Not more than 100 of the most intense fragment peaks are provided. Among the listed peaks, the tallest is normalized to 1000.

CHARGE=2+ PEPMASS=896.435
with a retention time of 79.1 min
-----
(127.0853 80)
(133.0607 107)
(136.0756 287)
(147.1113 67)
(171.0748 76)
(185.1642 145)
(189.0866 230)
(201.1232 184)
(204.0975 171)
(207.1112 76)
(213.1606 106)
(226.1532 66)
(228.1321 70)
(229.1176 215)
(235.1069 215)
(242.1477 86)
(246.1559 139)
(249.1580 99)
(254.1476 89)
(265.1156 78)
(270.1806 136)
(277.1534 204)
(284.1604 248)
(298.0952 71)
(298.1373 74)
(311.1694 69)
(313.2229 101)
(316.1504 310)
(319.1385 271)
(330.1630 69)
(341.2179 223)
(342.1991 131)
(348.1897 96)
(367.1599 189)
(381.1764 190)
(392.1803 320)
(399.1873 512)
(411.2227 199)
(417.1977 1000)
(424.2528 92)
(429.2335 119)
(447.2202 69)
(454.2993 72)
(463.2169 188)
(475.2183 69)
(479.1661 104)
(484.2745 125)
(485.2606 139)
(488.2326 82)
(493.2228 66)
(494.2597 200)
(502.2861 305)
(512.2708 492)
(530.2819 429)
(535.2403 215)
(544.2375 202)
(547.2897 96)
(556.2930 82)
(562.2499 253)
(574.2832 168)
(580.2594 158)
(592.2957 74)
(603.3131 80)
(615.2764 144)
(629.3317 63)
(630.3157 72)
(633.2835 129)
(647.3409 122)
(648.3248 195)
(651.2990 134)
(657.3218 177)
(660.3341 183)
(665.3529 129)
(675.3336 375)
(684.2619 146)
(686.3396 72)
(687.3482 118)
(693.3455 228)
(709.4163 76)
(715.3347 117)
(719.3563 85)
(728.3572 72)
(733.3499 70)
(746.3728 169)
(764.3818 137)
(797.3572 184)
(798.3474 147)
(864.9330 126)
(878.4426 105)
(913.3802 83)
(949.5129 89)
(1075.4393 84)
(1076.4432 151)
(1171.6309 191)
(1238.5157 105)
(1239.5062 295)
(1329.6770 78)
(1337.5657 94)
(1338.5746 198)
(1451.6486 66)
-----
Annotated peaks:
246.1559: y2 +AR
475.2183: y4 +ND
798.3474: y7 +GQ(+0.98)H
913.3802: y8 +D
1076.4432: y9 +Y
1239.5062: y10 +Y
1338.5746: y11 +V
1451.6486: y12 +I
213.1606: b2 +LV
270.1806: b3 +G
341.2179: b4 +A
454.2993: b5 +I
185.1642: a2
313.2229: a4
136.0756: Imm-Y
Suggested sequence: LVGAIVYYDGQ(+0.98)HNDAR
Assignment confidence: 70%
Alternative assignments: LVGAIVYYDGQHN(+0.98)DAR (confidence 15%); other (confidence 15%)
From protein: Glycerol-3-phosphate dehydrogenase, mitochondrial (Gpd2, Q64521); Taxon: Mus musculus; Precursor neutral mass: 1790.855 Da

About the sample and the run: Taxonomy: Mus musculus. Conditions of this sample: genotype: wild type. Protease for the digest: trypsin. The instrument was Q Exactive Plus, and the fragmentation method was HCD.